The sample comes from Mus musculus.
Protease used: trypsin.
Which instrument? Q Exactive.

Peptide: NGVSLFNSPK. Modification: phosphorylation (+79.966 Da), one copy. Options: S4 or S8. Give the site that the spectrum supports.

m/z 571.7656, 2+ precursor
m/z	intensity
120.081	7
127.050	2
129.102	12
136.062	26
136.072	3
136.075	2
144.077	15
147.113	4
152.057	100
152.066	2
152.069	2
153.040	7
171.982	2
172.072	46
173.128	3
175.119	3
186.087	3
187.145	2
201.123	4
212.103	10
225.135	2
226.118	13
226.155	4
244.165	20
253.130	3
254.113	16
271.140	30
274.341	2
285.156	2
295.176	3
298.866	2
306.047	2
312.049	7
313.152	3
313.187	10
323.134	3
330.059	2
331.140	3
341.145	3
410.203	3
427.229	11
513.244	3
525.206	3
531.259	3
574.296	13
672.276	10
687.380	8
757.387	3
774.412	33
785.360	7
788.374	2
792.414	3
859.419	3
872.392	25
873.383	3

Localization to S8 is in line with y4 at 525.206, y5 at 672.276 and y6 at 785.360; localization to S4 is not. Answer: S8 (NGVSLFNS[Phospho]PK).

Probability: 0.99
Fragment matches: b2 = 172.072, y7-H3PO4 = 774.412, b3 = 271.140, y7 = 872.392, y2 = 244.165, b3-NH3 = 254.113, a2 = 144.077, y5-H3PO4 = 574.296, y1-H2O = 129.102, y4-H3PO4 = 427.229, y5 = 672.276, y3-H3PO4 = 313.187, y6-H3PO4 = 687.380, y6 = 785.360, Imm-F = 120.081, int. SL = 201.123, y1 = 147.113, y2-H2O = 226.155, int. SL-CO = 173.128, b4-NH3 = 341.145, y4 = 525.206, b3-H2O = 253.130